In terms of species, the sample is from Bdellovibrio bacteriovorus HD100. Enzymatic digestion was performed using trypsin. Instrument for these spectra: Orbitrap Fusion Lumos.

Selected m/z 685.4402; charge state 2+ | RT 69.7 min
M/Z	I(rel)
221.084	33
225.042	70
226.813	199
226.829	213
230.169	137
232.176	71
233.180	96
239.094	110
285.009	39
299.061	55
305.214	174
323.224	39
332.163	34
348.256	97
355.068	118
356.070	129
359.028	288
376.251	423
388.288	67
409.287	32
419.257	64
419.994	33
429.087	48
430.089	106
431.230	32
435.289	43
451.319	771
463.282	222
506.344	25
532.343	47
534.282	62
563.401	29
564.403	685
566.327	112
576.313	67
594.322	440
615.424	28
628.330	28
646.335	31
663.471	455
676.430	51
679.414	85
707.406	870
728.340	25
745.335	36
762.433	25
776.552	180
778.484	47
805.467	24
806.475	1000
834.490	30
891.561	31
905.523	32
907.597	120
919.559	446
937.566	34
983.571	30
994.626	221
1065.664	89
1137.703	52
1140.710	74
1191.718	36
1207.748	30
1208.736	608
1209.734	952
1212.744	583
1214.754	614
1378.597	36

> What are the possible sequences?
[+304.2071]-ASMIVIK[+304.2071]
Match confidence: 99%

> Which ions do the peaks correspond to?
y1	451.319
y2	564.403
y3	663.471
y4	776.552
y5	907.597
y6	994.626
b1	376.251
b2	463.282
b3	594.322
b4	707.406
b5	806.475
b6	919.559
b3-H2O	576.313
a1	348.256
a2	435.289
a3	566.327
a4	679.414
a5	778.484
a6	891.561
prec-H2O++	676.430
SMI internal	332.163
SMIV internal	431.230
tag ion	305.214